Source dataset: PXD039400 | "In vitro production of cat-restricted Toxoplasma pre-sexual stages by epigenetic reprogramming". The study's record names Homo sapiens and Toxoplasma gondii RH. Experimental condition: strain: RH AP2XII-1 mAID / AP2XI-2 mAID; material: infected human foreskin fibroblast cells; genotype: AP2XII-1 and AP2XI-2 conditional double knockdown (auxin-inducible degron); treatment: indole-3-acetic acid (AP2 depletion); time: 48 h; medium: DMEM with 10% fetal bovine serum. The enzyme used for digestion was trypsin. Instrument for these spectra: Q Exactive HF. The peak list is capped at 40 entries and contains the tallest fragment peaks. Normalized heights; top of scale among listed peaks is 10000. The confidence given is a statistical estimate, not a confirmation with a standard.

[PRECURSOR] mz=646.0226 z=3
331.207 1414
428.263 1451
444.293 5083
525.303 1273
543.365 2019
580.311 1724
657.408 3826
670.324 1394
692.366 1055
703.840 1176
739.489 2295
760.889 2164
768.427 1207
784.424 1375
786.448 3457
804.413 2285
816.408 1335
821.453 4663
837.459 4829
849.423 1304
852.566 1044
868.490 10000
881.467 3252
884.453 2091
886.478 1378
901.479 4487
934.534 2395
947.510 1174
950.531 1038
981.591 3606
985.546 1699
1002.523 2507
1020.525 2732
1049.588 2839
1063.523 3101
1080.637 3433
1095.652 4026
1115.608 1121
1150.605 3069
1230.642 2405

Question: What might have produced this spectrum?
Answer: LQLTHLDITDENVLVGR
Est. probability: 99%

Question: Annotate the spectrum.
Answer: 331.207 is y3+, 444.293 is y4+, 543.365 is y5+, 657.408 is y6+, 768.427 is y7-H2O+, 786.448 is y7+, 804.413 is b7-NH3+, 821.453 is b7+, 881.467 is b16++, 884.453 is y8-NH3+, 901.479 is y8+, 934.534 is b8+, 1002.523 is y9+, 1115.608 is y10+, 1150.605 is b10+, 1230.642 is y11+

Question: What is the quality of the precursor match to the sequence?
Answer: The error is +1.8 ppm, given a calculated m/z of 646.0215.

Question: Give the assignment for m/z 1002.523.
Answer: Ion: y9+. m/z: 1002.523. Corresponds to the last 9 residues (TDENVLVGR), charge 1+.